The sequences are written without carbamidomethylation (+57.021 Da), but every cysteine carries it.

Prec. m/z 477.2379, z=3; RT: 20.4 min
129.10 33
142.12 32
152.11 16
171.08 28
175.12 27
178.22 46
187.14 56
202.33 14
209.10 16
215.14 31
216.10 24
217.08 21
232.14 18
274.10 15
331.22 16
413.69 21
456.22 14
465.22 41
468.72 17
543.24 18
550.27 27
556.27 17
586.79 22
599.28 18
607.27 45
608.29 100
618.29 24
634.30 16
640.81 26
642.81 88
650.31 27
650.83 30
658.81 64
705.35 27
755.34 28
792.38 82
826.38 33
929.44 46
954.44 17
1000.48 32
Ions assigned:
- y1, 175.12
- y6, 705.35
- y7, 792.38
- y8, 929.44
- y8++, 465.22
- y9, 1000.48
- y11++, 608.29
- y12++, 658.81
- b2, 215.14
- y8-H2O++, 456.22
- y11-H2O++, 599.28
- a2, 187.14
- internal AH, 209.10
- internal SQ, 216.10
Interpretation: LTSQAHSSNTVER (almost certain, 99%)
Elemental formula: C57H96N20O23 | Calculated monoisotopic mass: 1428.6957 Da | Precursor mass error: -2.7 ppm | Bond coverage: 7 of 12 | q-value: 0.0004 | Protein: AP-4 complex subunit epsilon-1 (AP4E1, Q9UPM8) | Protein positions: 561-573 | Species: Homo sapiens | Observed mass: 1428.692 Da | Order not fixed by the main ion series: S3-Q4, S8-E12

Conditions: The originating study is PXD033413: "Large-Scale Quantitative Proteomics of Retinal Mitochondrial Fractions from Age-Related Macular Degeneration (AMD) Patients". Organism: Homo sapiens. Sample details: material: retinal pigment epithelium, organelle-enriched fraction; clinical group: no AMD (Minnesota Grading System stage 1). Digestion of the proteins employed trypsin. The mass spectrometer used for acquisition was Orbitrap Fusion Lumos.